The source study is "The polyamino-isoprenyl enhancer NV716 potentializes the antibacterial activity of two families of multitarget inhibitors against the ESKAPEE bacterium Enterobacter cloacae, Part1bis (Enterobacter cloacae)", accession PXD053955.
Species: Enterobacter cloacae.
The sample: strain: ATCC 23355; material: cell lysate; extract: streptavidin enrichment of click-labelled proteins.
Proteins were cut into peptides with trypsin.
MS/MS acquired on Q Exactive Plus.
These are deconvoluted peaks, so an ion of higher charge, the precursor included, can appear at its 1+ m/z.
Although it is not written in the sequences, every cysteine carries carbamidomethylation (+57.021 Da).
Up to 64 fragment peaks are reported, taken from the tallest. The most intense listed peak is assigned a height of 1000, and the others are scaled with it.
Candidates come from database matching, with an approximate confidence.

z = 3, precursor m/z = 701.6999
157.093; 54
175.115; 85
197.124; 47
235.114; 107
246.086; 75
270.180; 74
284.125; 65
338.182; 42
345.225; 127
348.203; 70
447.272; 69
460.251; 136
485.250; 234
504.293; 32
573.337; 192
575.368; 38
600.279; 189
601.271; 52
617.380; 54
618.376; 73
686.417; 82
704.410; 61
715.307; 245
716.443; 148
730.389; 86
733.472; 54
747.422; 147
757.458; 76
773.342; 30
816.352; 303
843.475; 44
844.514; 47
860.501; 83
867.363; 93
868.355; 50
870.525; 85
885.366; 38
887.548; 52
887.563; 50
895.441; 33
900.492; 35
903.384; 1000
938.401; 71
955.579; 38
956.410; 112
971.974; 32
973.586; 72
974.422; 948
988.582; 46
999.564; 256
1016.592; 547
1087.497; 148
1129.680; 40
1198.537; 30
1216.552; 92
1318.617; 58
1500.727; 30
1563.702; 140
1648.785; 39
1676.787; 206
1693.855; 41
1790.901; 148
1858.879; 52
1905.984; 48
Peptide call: no confident match
Precursor neutral mass: 2102.078 Da